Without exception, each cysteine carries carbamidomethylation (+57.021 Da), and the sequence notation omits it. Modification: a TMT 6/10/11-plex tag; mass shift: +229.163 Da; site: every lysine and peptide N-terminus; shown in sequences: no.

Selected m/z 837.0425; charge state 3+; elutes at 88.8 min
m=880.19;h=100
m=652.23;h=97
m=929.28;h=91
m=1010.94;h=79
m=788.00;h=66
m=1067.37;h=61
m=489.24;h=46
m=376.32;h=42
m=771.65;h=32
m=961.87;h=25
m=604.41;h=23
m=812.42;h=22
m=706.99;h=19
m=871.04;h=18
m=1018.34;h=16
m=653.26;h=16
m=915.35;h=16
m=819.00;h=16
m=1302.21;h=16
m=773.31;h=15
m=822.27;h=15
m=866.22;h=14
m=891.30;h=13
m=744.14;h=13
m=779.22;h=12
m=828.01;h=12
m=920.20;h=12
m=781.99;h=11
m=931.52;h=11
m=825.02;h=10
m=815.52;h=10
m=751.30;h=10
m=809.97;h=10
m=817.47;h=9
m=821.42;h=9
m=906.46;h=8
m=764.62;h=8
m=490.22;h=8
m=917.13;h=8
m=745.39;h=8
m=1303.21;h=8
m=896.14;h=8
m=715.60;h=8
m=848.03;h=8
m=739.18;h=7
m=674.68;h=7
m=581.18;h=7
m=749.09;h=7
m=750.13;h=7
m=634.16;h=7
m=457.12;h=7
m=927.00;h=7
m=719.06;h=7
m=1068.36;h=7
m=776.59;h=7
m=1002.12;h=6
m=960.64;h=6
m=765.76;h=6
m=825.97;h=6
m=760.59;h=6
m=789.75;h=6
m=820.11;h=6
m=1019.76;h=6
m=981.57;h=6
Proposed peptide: SYTYM[Oxidation]ES[Phospho]DPEDDVYLK, secure, 98%
Mods: oxidation on M5 and phosphorylation on S7
Chemical formula: C102[13C]8H164N19[15N]2O41PS
Calculated monoisotopic mass: 2508.1061 Da
Source protein: Large ribosomal subunit protein uL1m (Mrpl1, Q99N96)
Taxon: Mus musculus
Residues whose order the peaks leave open: S1-T3, E6-D8, P9-E10
Fragment annotation: {"489.24": "y2", "652.23": "y3", "751.30": "y4", "866.22": "y5", "981.57": "y6", "604.41": "y8++", "809.97": "y11++", "581.18": "b3", "744.14": "b4", "891.30": "b5", "1302.21": "b8", "764.62": "b10++", "822.27": "b11++", "929.28": "b13++", "1010.94": "b14++", "1067.37": "b15++", "634.16": "y3-H2O", "715.60": "b10-H3PO4++", "773.31": "b11-H3PO4++", "920.20": "b13-H2O++", "961.87": "b14-H3PO4++", "1018.34": "b15-H3PO4++", "376.32": "y1 or y4++", "880.19": "b12++ or b13-H3PO4++", "490.22": "y2 iso1", "653.26": "y3 iso1", "1303.21": "b8 iso1"}

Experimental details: In terms of species, the sample is from Mus musculus. The sample: strain: Collaborative Cross strains (mixed in multiplex); material: liver; treatment: fasted 6 hours; extract: Fe-NTA phosphopeptide enrichment; multiplexed samples: male and female mice of 58 Collaborative Cross strains plus pooled reference. The proteins had been digested by trypsin. Precursors were fragmented using CID. Fragment m/z values are accurate only to about 0.5.